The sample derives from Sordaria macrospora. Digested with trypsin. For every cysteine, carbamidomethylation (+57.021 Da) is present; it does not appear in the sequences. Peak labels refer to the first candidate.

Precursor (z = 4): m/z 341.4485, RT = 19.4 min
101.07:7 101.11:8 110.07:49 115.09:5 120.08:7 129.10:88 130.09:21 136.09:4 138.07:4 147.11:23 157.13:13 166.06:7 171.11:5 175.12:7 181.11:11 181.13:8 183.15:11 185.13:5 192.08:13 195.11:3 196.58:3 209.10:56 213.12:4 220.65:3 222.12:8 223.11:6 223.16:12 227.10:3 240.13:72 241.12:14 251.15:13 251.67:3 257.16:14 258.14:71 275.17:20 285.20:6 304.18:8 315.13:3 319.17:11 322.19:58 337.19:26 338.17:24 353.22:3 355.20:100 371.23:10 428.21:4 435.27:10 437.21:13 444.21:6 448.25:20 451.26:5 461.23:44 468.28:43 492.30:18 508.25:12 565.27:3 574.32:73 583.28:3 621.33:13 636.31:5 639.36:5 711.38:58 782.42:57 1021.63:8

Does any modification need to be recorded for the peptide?
No reportable modification.

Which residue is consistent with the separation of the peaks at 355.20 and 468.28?
Peak-to-peak difference 113.08; matches leucine or isoleucine (L/I), residue mass 113.08.

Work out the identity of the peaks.
101.07 -> immonium Q, 101.11 -> a1, 110.07 -> immonium H, 129.10 -> y1-H2O, 130.09 -> y1-NH3, 147.11 -> y1, 157.13 -> int LA-CO, 171.11 -> int LG, 181.11 -> int AH-CO, 185.13 -> int LA, 209.10 -> int AH, 223.16 -> int HL-CO, 227.10 -> int EP, 240.13 -> b2-H2O, 241.12 -> b2-NH3, 251.15 -> int HL, 257.16 -> y2-H2O, 258.14 -> b2, 275.17 -> y2, 315.13 -> int GEQ, 322.19 -> int LAH, 338.17 -> b3-NH3, 355.20 -> b3, 428.21 -> int LGEQ, 435.27 -> int LLAH, 437.21 -> int HLGE, 444.21 -> y4-NH3, 448.25 -> y8++, 451.26 -> b4-NH3, 461.23 -> y4, 468.28 -> b4, 574.32 -> y5, 711.38 -> y6, 782.42 -> y7

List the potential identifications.
KEPLLAHLGEQK (very strong)

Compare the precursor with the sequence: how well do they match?
The theoretical value, m/z 341.4490, yields a relative error of -1.3 ppm.

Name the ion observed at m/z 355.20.
Peak at m/z 355.20, assigned b3: the first 3 residues (KEP), charge 1+.

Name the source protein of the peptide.
Protein N-terminal and lysine N-methyltransferase EFM7 (EFM7, A0A8S8ZCM8), residues 156 to 167.